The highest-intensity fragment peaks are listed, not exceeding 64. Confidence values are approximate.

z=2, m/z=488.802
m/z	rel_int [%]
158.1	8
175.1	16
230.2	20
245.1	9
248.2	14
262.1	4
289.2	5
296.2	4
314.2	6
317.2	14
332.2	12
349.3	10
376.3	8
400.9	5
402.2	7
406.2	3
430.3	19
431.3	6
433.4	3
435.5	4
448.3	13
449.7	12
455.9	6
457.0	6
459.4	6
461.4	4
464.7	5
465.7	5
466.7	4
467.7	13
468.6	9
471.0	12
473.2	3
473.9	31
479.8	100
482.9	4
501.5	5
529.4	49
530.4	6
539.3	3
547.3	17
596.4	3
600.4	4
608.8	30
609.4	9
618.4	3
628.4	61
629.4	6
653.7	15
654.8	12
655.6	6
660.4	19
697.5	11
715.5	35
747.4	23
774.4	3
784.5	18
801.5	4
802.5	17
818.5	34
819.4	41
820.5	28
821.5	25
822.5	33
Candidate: [TMT6plex]-SLVVSSR
Certainty: confident, 99%
Could also be: nothing close
Formula: C39[13C]4H78N11[15N]O13 | Monoisotopic mass: 975.5916 Da | Matched intensity: 49% | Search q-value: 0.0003 | Source protein: Coenzyme Q-binding protein COQ10 homolog B, mitochondrial (Coq10a, E9Q3H6) | Precursor neutral mass: 975.589 Da
Fragment annotation: y(1)-NH3 at 158.1 | y(1) at 175.1 | y(2)-NH3 at 245.1 | y(2) at 262.1 | a(1) at 289.2 | b(1) at 317.2 | y(3)-NH3 at 332.2 | y(3) at 349.3 | a(2) at 402.2 | b(2) at 430.3 | y(4) at 448.3 | precursor-H2O(2+) at 479.8 | a(3) at 501.5 | b(3) at 529.4 | y(5) at 547.3 | a(4) at 600.4 | b(4) at 628.4 | b(4) M+1 at 629.4 | y(6) at 660.4 | b(5)-H2O at 697.5 | b(5) at 715.5 | b(6)-H2O at 784.5 | b(6) at 802.5

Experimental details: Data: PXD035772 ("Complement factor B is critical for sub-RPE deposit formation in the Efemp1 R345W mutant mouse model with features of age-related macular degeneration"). organism=Mus musculus. Proteolysis was carried out with trypsin. MS/MS on Orbitrap Fusion Lumos, fragmentation by CID. The fragment scans are low resolution (about ±0.5 m/z).